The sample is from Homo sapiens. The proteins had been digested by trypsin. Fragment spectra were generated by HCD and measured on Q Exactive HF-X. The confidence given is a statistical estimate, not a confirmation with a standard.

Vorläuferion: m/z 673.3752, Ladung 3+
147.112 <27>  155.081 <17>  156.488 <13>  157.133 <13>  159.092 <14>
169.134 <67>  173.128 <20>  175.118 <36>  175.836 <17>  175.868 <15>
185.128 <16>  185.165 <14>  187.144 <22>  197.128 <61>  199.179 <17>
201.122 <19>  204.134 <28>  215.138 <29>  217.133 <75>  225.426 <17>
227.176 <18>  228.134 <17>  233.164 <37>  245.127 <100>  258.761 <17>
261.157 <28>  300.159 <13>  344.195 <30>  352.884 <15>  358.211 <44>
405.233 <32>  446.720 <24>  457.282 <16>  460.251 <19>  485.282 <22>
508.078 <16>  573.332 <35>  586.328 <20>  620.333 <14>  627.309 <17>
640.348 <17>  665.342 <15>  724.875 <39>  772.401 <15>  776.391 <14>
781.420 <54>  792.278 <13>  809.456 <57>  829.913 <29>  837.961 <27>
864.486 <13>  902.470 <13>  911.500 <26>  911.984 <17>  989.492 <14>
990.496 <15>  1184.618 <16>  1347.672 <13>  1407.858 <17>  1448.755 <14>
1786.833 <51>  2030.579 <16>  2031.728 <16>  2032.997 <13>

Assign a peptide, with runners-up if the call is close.
VPFILTYDFIHVIQQGK
ID confidence: 99%
Other contenders: n/a

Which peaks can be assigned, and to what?
a2 = 169.134 | b2 = 197.128 | y7 = 809.456 | y13(2+) = 781.420 | internal-PFI = 358.211 | y12(2+) = 724.875 | y5 = 573.332 | y7(2+) = 405.233 | b3 = 344.195 | y2 = 204.134 | y1 = 147.112 | y14(2+) = 837.961 | y15(2+) = 911.500 | y4 = 460.251 | y16(3+) = 640.348 | b4 = 457.282 | y11-18(2+) = 665.342 | y12 = 1448.755